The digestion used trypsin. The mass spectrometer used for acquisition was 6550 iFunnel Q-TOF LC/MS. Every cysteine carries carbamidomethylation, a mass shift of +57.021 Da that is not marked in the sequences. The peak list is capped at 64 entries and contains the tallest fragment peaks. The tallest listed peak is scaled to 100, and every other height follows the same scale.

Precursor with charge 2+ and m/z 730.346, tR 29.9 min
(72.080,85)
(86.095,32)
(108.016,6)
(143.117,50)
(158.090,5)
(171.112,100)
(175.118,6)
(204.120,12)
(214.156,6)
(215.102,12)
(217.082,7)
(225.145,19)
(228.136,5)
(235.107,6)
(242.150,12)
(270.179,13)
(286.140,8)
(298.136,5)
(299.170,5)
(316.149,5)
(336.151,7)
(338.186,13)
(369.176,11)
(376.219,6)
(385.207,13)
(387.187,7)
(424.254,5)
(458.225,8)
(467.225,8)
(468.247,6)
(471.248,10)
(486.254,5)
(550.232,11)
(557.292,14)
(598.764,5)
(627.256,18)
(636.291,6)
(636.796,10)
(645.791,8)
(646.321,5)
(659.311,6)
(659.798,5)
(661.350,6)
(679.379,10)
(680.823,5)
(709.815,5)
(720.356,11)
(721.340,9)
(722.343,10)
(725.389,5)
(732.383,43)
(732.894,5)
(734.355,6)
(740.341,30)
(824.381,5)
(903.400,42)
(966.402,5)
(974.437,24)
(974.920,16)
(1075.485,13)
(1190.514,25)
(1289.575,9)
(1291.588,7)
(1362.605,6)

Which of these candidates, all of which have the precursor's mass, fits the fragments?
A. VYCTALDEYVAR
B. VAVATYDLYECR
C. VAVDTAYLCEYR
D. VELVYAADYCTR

Answer C: VAVDTAYLCEYR. Counting the matched b and y ions gives 2 for A, 9 for B, 16 for C and 2 for D.

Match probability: 99%
What each peak is:
- 175.118: y1
- 338.186: y2
- 467.225: y3
- 627.256: y4
- 740.341: y5
- 903.400: y6
- 974.437: y7
- 1075.485: y8
- 1190.514: y9
- 1289.575: y10
- 171.112: b2
- 270.179: b3
- 385.207: b4
- 486.254: b5
- 557.292: b6
- 720.356: b7
- 158.090: y1-NH3
- 636.291: y10-H2O++
- 468.247: b5-H2O
- 143.117: a2
- 721.340: precursor-H2O++
- 215.102: int VD
- 217.082: int DT
- 235.107: int AY
- 286.140: int AVD
- 298.136: int VDT-H2O
- 316.149: int VDT
- 387.187: int AVDT
- 72.080: imm. V
- 86.095: imm. L/I